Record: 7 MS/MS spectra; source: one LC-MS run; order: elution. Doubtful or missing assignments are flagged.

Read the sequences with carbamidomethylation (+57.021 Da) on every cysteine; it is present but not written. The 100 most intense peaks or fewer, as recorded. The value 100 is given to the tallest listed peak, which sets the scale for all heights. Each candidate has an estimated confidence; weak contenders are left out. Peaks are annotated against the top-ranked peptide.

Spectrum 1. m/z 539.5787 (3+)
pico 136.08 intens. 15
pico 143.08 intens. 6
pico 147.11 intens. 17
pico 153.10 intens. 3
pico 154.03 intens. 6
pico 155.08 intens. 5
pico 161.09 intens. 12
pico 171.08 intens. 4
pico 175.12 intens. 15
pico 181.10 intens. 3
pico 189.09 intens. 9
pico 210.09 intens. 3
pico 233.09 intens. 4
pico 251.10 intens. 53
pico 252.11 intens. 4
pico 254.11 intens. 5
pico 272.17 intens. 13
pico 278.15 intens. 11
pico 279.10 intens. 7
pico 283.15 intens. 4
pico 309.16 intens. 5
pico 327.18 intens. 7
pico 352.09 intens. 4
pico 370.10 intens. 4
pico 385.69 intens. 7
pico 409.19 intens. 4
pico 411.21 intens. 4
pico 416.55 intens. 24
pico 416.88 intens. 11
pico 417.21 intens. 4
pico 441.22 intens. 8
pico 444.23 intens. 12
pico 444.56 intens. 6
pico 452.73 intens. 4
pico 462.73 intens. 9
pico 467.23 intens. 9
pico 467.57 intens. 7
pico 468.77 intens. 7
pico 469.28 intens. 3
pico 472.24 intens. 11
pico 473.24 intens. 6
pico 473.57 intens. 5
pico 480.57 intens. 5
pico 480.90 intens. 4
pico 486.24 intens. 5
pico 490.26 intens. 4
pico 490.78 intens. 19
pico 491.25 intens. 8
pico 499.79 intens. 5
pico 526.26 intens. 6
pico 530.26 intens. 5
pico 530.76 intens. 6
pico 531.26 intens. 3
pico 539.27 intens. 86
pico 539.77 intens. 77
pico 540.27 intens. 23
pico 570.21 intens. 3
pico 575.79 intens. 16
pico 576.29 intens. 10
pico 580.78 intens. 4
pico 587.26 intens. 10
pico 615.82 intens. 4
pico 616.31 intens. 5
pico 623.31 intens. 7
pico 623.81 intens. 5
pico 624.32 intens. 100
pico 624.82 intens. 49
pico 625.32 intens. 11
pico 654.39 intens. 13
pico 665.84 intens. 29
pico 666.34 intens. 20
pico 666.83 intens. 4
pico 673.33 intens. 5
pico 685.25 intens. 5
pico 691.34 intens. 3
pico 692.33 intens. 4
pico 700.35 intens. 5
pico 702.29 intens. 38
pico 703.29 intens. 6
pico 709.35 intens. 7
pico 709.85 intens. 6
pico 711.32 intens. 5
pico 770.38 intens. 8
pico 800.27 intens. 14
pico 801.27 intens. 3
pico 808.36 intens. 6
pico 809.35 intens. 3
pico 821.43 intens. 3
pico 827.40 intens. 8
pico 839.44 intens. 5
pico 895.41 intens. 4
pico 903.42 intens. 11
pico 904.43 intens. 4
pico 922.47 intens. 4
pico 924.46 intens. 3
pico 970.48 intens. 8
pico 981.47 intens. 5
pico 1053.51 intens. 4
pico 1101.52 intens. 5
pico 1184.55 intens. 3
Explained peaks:
mz,ion
624.32,y(12)^2+
624.82,y(12)^2+ isotope
665.84,y(13)-H3PO4^2+
416.55,y(12)^3+
666.34,y(13)-H3PO4^2+ isotope
147.11,y(1)
575.79,y(11)^2+
161.09,a(2)
278.15,y(2)
625.32,y(12)^2+ 2nd isotope
416.88,y(12)^3+ isotope
576.29,y(11)^2+ isotope
189.09,b(2)
709.35,y(14)-H3PO4^2+
808.36,y(8)
526.26,y(10)^2+
709.85,y(14)-H3PO4^2+ isotope
711.32,y(7)
171.08,b(2)-H2O
409.19,y(3)
666.83,y(13)-H3PO4^2+ 2nd isotope
922.47,b(10)-H3PO4
895.41,y(9)
352.09,b(3)-H2O
370.10,b(3)
809.35,b(7)
Match: TST[Phospho]PVRSPGGSTMMK (prob. 98%)
Bond coverage: 10 of 14; Measured neutral mass: 1615.714 Da; Stretches of unproven order: T1-S2, G9-T12

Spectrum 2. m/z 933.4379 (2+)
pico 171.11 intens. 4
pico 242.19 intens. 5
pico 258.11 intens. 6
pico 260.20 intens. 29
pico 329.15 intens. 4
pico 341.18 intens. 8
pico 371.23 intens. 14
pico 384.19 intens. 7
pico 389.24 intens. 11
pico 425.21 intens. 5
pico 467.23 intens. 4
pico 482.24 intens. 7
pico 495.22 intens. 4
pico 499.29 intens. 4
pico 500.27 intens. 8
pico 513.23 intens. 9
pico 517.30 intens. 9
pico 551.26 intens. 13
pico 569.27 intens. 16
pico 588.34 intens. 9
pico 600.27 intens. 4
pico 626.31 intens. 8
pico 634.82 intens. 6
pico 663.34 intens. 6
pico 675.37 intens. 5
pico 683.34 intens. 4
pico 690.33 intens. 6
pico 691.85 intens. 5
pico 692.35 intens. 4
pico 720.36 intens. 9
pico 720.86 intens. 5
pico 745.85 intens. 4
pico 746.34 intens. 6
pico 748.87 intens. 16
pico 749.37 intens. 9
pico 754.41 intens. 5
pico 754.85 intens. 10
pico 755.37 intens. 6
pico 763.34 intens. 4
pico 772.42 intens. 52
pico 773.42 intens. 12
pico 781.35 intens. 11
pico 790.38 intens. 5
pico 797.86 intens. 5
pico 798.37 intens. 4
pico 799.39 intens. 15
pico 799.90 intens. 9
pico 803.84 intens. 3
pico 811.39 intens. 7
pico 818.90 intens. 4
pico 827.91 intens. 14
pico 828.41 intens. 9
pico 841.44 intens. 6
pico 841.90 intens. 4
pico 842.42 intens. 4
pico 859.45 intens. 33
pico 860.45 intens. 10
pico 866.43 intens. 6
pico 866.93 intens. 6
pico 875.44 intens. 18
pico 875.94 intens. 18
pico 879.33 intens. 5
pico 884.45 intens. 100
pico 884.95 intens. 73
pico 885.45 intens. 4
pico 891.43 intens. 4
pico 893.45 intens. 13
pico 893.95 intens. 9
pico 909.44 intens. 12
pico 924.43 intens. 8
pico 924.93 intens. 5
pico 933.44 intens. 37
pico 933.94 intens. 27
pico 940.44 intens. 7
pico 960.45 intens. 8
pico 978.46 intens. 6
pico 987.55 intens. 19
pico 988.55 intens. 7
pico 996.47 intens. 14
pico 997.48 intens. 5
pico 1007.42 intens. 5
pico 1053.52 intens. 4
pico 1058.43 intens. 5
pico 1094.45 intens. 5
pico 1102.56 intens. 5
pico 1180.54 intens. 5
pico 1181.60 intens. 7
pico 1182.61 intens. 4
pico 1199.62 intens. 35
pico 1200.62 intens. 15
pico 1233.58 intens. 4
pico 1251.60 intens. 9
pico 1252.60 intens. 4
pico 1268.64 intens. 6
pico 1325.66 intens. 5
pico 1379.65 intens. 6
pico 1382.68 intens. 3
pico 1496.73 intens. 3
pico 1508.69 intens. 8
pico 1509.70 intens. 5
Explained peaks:
mz,ion
884.45,prec-H3PO4^2+
884.95,prec-H3PO4^2+ isotope
772.42,y(7)
933.44,prec^2+
1199.62,y(11)
859.45,y(8)
260.20,y(2)
933.94,prec^2+ isotope
987.55,y(9)
748.87,y(16)-H3PO4^2+
569.27,b(8)-H3PO4
1200.62,y(11) isotope
799.39,y(17)-H3PO4^2+
371.23,y(3)-H2O
996.47,b(12)-H3PO4
827.91,y(18)-H3PO4^2+
909.44,b(11)-H3PO4
773.42,y(7) isotope
781.35,b(10)-H3PO4
389.24,y(3)
860.45,y(8) isotope
754.85,b(17)-H3PO4^2+
513.23,PSAQE internal
517.30,y(4)
588.34,y(5)
799.90,y(17)-H3PO4^2+ isotope
749.37,y(16)-H3PO4^2+ isotope
828.41,y(18)-H3PO4^2+ isotope
720.36,y(15)-H3PO4^2+
1251.60,b(15)-H3PO4
1508.69,b(17)-H3PO4
626.31,PSAQEL internal
500.27,y(4)-NH3
924.43,prec-H2O^2+
341.18,PDK internal
811.39,b(18)-H3PO4^2+
384.19,PSAQ internal
988.55,y(9) isotope
482.24,b(7)-H2O
841.44,y(8)-H2O
1268.64,y(12)-H3PO4
634.82,y(12)-H3PO4^2+
690.33,b(16)-H3PO4^2+
1379.65,b(16)-H3PO4
258.11,QE internal
663.34,y(13)-H3PO4^2+
1325.66,y(13)-H3PO4
691.85,y(14)-H3PO4^2+
425.21,b(6)-H2O
797.86,y(16)^2+
924.93,prec-H2O^2+ isotope
1509.70,b(17)-H3PO4 isotope
720.86,y(15)-H3PO4^2+ isotope
879.33,b(10)
997.48,b(12)-H3PO4 isotope
754.41,y(7)-H2O
1094.45,b(12)
675.37,y(6)
242.19,y(2)-H2O
1007.42,b(11)
1102.56,y(10)
842.42,y(8)-NH3
329.15,AQE internal
798.37,y(16)^2+ isotope
499.29,y(4)-H2O
692.35,y(14)-H3PO4^2+ isotope
1252.60,b(15)-H3PO4 isotope
885.45,prec-H3PO4^2+ 2nd isotope
171.11,b(2)
803.84,b(17)^2+
1382.68,y(14)-H3PO4
1496.73,y(16)-H3PO4
Match: LGTGGGGS[Phospho]PDKSPSAQELK (prob. 99%)
Bond coverage: 12 of 18; Measured neutral mass: 1864.861 Da; Stretches of unproven order: L1-G2, G4-S8, L18-K19

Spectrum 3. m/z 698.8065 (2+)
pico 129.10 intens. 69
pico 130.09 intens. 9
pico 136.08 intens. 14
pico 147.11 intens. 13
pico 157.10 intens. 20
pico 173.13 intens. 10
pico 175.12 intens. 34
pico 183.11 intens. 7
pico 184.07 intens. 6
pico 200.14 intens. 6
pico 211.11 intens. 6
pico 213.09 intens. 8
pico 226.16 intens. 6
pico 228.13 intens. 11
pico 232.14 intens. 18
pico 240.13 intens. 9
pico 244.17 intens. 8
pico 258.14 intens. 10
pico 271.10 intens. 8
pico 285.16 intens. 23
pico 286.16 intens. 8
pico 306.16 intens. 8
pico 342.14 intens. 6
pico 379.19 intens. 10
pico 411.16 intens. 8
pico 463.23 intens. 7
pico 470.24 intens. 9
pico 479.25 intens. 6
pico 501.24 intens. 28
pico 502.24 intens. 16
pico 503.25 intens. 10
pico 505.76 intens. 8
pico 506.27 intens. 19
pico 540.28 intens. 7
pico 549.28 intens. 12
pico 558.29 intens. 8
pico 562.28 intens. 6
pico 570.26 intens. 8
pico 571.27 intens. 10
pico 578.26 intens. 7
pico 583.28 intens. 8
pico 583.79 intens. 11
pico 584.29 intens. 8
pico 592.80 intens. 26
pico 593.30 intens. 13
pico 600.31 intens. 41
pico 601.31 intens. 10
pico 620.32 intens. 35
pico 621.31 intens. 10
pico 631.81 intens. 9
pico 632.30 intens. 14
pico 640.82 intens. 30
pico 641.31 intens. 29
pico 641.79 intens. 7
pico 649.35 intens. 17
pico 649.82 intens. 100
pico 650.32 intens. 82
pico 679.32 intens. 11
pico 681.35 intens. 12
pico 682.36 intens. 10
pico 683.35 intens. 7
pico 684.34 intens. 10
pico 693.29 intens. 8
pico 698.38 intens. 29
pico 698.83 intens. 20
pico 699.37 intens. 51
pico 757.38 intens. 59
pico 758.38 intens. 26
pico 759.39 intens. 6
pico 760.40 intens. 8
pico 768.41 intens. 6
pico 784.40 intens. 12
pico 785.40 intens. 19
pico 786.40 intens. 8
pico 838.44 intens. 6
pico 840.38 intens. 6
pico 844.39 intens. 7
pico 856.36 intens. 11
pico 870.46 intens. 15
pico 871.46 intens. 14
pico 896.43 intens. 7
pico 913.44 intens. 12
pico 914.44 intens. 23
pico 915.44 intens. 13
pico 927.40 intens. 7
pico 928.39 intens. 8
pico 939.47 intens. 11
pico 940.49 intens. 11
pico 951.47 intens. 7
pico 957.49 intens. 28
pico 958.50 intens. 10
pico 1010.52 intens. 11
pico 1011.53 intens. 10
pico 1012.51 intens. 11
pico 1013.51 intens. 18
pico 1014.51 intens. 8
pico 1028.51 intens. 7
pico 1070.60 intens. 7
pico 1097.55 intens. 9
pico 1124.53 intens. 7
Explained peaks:
mz,ion
649.82,prec-H3PO4^2+
650.32,prec-H3PO4^2+ isotope
757.38,y(6)
620.32,y(5)
175.12,y(1)
957.49,y(8)
758.38,y(6) isotope
592.80,y(11)-H3PO4^2+
506.27,y(4)
870.46,y(7)
871.46,y(7) isotope
593.30,y(11)-H3PO4^2+ isotope
549.28,y(10)-H3PO4^2+
679.32,b(8)-H3PO4
939.47,y(8)-H2O
1010.52,y(9)-H2O
958.50,y(8) isotope
379.19,y(6)^2+
1011.53,y(9)-H2O isotope
470.24,y(8)-H2O^2+
1097.55,y(10)-H3PO4
306.16,y(2)
271.10,b(4)-H3PO4
505.76,y(9)-H2O^2+
1124.53,b(12)-H3PO4
641.79,y(11)^2+
479.25,y(8)^2+
342.14,b(5)-H3PO4
184.07,b(3)-H2O
Match: GGSS[Phospho]ASLHNSLMR (prob. 65%) / GGS[Phospho]SASLHNSLMR (prob. 15%) / GGSSAS[Phospho]LHNSLMR (prob. 15%)
Measured neutral mass: 1395.598 Da

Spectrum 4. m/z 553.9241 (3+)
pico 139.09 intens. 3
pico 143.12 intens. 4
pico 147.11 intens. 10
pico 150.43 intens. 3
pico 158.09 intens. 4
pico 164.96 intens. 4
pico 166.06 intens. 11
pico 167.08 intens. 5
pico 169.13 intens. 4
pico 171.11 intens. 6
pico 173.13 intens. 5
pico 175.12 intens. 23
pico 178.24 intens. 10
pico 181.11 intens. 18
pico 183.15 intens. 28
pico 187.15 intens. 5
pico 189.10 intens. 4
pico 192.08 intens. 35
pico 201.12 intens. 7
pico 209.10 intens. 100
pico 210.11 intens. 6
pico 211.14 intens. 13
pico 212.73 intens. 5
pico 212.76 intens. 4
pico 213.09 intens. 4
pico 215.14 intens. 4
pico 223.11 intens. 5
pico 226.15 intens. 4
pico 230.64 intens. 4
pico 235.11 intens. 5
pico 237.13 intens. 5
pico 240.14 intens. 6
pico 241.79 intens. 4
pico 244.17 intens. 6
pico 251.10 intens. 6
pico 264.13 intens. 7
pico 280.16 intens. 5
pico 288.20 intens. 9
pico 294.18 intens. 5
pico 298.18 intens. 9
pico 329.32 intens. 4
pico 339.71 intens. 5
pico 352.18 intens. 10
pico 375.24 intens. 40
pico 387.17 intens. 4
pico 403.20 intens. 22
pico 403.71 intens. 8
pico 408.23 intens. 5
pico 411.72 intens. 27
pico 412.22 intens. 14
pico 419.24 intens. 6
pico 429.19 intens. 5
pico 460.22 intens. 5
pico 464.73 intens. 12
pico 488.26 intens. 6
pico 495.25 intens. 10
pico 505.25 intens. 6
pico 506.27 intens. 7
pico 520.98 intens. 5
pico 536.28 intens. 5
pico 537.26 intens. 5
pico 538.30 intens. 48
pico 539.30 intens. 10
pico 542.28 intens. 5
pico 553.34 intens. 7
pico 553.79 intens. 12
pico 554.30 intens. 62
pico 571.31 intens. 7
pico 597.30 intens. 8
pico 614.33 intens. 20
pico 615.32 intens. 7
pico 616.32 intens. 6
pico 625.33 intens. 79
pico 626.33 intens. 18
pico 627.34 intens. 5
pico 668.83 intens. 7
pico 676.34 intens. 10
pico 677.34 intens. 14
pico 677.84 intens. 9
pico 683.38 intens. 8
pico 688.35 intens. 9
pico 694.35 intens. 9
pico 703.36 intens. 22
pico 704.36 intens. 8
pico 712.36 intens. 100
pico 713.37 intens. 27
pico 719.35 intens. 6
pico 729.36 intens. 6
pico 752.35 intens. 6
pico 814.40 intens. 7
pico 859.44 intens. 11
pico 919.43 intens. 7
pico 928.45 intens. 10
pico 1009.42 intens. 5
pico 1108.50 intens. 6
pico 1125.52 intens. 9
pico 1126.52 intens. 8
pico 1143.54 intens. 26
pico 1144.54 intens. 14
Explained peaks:
mz,ion
209.10,b(2)
712.36,y(6)
625.33,y(5)
538.30,y(4)
375.24,y(3)
183.15,PL-CO internal
713.37,y(6) isotope
1143.54,y(10)-H3PO4
175.12,y(1)
703.36,b(7)-H3PO4
181.11,a(2)
626.33,y(5) isotope
1144.54,y(10)-H3PO4 isotope
677.34,y(12)-H3PO4^2+
211.14,PL internal
464.73,y(8)-H3PO4^2+
859.44,y(7)
539.30,y(4) isotope
352.18,b(7)-H3PO4^2+
928.45,y(8)-H3PO4
677.84,y(12)-H3PO4^2+ isotope
288.20,y(2)
694.35,y(6)-H2O
298.18,PLS internal
704.36,b(7)-H3PO4 isotope
201.12,LS internal
506.27,b(5)
488.26,b(5)-H2O
210.11,b(2) isotope
616.32,b(6)-H2O
251.10,SY internal
419.24,b(4)
173.13,LS-CO internal
627.34,y(5) 2nd isotope
235.11,FS internal
223.11,SY-CO internal
158.09,y(1)-NH3
Match: AHPLSQS[Phospho]FSSYSIR (prob. 98%)
Bond coverage: 10 of 13; Measured neutral mass: 1658.750 Da; Stretches of unproven order: A1-H2, P3-L4, Q6-S7

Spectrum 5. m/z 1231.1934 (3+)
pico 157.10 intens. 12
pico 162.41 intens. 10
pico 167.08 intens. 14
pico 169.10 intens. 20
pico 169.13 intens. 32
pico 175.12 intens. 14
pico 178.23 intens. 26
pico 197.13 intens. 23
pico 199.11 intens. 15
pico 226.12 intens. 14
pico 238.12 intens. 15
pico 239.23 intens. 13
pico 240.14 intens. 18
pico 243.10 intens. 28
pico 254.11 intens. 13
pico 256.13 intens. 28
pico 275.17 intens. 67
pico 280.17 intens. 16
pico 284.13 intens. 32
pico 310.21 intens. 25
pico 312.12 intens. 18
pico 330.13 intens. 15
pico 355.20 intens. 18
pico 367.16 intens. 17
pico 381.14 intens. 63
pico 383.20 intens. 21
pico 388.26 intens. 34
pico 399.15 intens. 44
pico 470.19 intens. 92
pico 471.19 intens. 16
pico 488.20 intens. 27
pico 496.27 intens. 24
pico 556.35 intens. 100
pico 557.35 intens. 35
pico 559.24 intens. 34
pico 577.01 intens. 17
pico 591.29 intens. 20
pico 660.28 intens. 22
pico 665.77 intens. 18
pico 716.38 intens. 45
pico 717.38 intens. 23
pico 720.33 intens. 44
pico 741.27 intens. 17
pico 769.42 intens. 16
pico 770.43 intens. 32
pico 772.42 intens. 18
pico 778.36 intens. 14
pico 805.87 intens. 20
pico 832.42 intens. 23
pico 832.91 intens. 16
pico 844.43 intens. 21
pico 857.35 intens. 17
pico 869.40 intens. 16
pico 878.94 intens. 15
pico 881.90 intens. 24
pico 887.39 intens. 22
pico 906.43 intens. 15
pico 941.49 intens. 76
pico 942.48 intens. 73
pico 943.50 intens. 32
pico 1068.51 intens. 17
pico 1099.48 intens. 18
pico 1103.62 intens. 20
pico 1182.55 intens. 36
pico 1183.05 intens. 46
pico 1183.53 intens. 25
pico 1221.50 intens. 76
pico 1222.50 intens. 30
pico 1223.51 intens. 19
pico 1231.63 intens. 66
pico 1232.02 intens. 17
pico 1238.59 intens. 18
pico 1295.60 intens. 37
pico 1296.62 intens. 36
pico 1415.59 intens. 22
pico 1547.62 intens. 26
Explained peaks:
mz,ion
556.35,y(6)
470.19,b(5)-H2O
941.49,y(10)
942.48,y(10) isotope
275.17,y(3)
716.38,y(7)
399.15,b(4)-H2O
1295.60,y(16)-H3PO4
557.35,y(6) isotope
559.24,b(6)
388.26,y(4)
943.50,y(10) 2nd isotope
256.13,PSA internal
243.10,b(2)
488.20,b(5)
832.42,y(20)-H3PO4^2+
717.38,y(7) isotope
660.28,b(7)
844.43,y(9)
591.29,y(14)-H3PO4^2+
169.10,PA internal
1238.59,y(15)-H3PO4
312.12,b(3)-H2O
857.35,b(9)-H3PO4
471.19,b(5)-H2O isotope
330.13,b(3)
226.12,PGA internal
Match: [Acetyl]-AESSAATQS[Phospho]PSVSSSSSGAEPSALGGGGGS[Phospho]PGACPALGAK (prob. 80%) / anything else (prob. 20%)
Measured neutral mass: 3690.558 Da

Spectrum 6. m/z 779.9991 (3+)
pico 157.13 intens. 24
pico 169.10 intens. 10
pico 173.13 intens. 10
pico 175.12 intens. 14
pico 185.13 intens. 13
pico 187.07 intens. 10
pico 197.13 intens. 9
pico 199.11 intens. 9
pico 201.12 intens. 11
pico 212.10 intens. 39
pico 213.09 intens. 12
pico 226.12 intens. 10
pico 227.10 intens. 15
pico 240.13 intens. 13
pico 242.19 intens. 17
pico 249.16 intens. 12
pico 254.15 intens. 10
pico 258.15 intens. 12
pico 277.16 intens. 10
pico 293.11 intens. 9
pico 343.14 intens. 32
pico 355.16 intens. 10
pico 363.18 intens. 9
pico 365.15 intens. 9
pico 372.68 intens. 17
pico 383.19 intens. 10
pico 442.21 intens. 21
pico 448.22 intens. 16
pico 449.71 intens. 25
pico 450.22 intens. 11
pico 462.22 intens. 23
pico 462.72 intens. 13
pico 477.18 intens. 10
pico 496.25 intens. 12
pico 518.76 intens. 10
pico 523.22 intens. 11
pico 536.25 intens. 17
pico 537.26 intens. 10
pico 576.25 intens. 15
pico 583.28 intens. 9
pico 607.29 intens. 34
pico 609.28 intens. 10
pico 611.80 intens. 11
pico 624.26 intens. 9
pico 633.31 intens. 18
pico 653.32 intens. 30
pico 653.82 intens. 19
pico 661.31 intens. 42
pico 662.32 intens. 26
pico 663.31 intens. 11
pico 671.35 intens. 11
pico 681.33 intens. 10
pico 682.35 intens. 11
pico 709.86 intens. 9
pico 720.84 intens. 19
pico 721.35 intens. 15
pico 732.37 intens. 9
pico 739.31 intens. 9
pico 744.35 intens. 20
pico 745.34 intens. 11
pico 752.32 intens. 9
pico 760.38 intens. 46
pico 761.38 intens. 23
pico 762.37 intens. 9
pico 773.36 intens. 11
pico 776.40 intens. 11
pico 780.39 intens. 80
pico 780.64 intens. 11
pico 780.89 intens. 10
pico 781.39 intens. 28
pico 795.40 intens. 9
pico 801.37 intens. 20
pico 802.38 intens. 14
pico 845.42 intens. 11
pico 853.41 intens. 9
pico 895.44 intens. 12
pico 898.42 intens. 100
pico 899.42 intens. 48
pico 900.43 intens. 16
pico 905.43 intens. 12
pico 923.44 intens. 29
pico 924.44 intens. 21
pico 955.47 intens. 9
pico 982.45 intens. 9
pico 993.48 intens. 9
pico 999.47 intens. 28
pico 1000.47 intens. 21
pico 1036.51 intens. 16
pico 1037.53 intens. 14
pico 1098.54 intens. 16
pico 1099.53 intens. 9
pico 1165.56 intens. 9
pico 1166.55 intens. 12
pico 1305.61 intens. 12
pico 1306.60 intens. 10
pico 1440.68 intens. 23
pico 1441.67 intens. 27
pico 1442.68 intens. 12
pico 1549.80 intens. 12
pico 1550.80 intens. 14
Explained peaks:
mz,ion
760.38,y(7)
661.31,y(6)
923.44,y(8)
462.22,y(8)^2+
761.38,y(7) isotope
924.44,y(8) isotope
462.72,y(8)^2+ isotope
905.43,y(8)-H2O
982.45,y(18)-H3PO4^2+
Match: EFGEDLVEQNS[Phospho]SYVQDSPSK (prob. 40%) / EFGEDLVEQNSS[Phospho]YVQDSPSK (prob. 15%) / anything else (prob. 45%)
Measured neutral mass: 2336.975 Da
Likely interfering peptide: ALSDHHVYLEGTLLKPNMVTPGHACTQK (4+, m/z 780.15): b(2) 185.13, y(4) 536.25, y(5) 607.29, y(6) 744.35, y(7) 801.37, y(8) 898.42, y(9) 999.47, y(10) 1098.54, b(10) 1165.56, b(14) 1549.80

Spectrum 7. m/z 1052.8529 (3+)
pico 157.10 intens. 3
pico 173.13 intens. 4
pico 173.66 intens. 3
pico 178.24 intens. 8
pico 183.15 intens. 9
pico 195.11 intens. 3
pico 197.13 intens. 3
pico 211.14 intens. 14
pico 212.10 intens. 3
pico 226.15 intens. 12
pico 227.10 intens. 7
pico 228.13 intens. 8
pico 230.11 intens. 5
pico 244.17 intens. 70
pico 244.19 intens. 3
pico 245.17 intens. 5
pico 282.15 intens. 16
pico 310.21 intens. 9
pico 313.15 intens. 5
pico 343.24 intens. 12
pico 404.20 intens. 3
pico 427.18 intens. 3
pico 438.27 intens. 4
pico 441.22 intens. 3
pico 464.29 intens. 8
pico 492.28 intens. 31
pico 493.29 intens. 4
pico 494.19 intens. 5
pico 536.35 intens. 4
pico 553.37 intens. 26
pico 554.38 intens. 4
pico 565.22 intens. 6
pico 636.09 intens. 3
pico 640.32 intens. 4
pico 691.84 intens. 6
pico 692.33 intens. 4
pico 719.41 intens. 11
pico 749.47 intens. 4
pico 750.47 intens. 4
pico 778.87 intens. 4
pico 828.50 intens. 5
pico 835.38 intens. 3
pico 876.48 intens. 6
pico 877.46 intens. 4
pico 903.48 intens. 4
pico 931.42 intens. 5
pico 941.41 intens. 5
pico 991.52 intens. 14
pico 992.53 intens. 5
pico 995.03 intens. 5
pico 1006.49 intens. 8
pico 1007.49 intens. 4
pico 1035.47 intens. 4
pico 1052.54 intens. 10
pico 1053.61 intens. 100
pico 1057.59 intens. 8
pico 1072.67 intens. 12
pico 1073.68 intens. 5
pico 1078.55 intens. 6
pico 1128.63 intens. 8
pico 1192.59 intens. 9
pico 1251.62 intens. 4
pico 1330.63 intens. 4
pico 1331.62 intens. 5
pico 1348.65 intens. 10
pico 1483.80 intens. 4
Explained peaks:
mz,ion
244.17,y(2)
492.28,PPSPL internal
553.37,y(5)
282.15,PPS internal
226.15,y(2)-H2O
343.24,y(3)
719.41,b(7)
310.21,PIV internal
228.13,b(2)
1128.63,y(10)
1057.59,y(9)
1078.55,y(20)-H3PO4^2+
828.50,y(7)
245.17,y(2) isotope
1483.80,y(13)
554.38,y(5) isotope
536.35,y(5)-NH3
877.46,y(16)-H3PO4^2+
438.27,QPIV internal
493.29,PPSPL internal isotope
903.48,b(9)
427.18,PEEA internal
Match: VQPPSPLPSSIDSNSS[Phospho]PEEATQFQPIVPK (prob. 50%) / VQPPSPLPSSIDSNS[Phospho]SPEEATQFQPIVPK (prob. 15%) / VQPPSPLPSS[Phospho]IDSNSSPEEATQFQPIVPK (prob. 10%) / VQPPSPLPSSIDS[Phospho]NSSPEEATQFQPIVPK (prob. 10%) / anything else (prob. 15%)
Measured neutral mass: 3155.537 Da

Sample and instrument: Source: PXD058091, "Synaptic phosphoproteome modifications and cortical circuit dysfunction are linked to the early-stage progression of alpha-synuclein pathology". Sample source (organism): Mus musculus. Peptides were produced with trypsin as the protease. Precursors were fragmented using HCD; instrument: Orbitrap Fusion Lumos.